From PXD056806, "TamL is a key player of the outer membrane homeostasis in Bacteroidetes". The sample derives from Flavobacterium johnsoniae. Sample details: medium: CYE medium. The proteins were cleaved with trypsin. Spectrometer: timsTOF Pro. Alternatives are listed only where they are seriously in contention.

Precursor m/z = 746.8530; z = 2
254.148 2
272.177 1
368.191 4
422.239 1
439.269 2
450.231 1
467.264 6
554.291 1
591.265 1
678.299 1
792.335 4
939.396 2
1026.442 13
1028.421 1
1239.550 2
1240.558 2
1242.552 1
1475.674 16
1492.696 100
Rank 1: PGVNVSFNSGNMNR (99%)
Modified residues: none
Molecular formula: C61H97N21O21S
Calculated mass: 1491.6889 Da
Matched intensity: 86%
Bond coverage: 7 of 13
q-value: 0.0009
Observed mass: 1491.691 Da
Residues the ladder does not order: P1-V3, G10-R14
Interpreted peaks:
254.148 2 b3
272.177 1 none
368.191 4 b4
422.239 1 none
439.269 2 none
450.231 1 b5-17
467.264 6 b5
554.291 1 b6
591.265 1 y5
678.299 1 y6
792.335 4 y7
939.396 2 y8
1026.442 13 y9
1028.421 1 none
1239.550 2 y11
1240.558 2 y11 isotope
1242.552 1 none
1475.674 16 none
1492.696 100 precursor